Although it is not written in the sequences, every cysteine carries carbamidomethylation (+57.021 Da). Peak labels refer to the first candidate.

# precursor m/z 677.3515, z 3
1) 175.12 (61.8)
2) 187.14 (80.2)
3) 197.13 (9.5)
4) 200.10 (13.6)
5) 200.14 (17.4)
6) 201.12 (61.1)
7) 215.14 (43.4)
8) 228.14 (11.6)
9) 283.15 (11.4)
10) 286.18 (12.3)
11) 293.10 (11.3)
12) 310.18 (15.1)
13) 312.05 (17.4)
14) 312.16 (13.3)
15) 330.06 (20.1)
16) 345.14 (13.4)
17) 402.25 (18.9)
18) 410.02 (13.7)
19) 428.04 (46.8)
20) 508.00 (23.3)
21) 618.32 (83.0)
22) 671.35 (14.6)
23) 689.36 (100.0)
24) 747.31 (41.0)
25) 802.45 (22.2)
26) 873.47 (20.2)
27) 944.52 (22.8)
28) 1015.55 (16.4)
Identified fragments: {"y1 +R": 175.12, "y3 +LN": 402.25, "y5 +SE": 618.32, "y6 +A": 689.36, "y7 +I": 802.45, "y8 +A": 873.47, "y9 +A": 944.52, "y10 +A": 1015.55, "b2 +TL": 215.14, "b3 +A": 286.18, "b6 +QAW": 671.35, "b2-18": 197.13, "a2": 187.14, "internal-AQ": 200.10, "internal-LN-28": 200.14, "internal-LN": 228.14, "internal-SQE": 345.14}
Suggested sequence: TLAQAWSQEAAAIASELNR
Estimated confidence: 0.99
PTMs: none; Molecular formula: C87H140N26O30; Theoretical neutral mass: 2029.0229 Da; Mass error: +4.8 ppm; Cleavages seen: 11 of 18; Neutral mass: 2029.033 Da; Order taken from the database: T1-L2, Q4-W6, S7-E9, S15-E16, L17-N18

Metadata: The origin of the sample is Klebsiella pneumoniae. Experimental condition: extract: phosphopeptide enrichment. Digestion protease: trypsin. Recorded on TripleTOF 5600.